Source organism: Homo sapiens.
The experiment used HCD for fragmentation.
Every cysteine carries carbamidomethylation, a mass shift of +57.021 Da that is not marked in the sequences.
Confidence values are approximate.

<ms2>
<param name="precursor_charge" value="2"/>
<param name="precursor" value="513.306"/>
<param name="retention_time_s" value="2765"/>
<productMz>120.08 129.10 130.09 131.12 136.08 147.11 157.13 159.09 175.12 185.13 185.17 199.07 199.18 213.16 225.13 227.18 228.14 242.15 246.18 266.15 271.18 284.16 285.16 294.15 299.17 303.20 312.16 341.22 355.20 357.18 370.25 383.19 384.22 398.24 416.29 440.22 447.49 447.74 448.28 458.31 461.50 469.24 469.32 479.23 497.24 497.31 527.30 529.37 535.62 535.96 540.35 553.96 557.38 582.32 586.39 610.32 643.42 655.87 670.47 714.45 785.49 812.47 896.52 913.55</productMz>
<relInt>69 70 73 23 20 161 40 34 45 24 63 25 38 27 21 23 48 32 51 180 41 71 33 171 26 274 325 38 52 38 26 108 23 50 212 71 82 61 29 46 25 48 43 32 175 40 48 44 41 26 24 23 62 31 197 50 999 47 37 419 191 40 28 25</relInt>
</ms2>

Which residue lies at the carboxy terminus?
Residue: lysine (K).

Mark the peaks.
y(1) (147.11); y(2) (246.18); y(3) (303.20); y(4) (416.29); y(5) (529.37); y(6) (586.39); y(7) (643.42); y(8) (714.45); b(2) (199.07); b(3) (312.16); b(4) (383.19); b(5) (440.22); b(6) (497.24); b(7) (610.32); y(1)-H2O (129.10); y(1)-NH3 (130.09); b(3)-H2O (294.15); b(6)-H2O (479.23); a(3) (284.16); a(4) (355.20); a(6) (469.24); internal-LA-CO (157.13); internal-LA (185.13); internal-II-CO (199.18); internal-II (227.18); internal-GGI (228.14); internal-LAG (242.15); internal-LAGG (299.17); internal-GGII (341.22)

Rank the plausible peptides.
(-17.03)-QSLAGGIIGVK
Confidence: 0.99

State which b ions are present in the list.
b2, b3, b4, b5, b6 and b7.

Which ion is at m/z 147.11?
The signal at m/z 147.11 is annotated y(1): the last residue (K), charge 1+.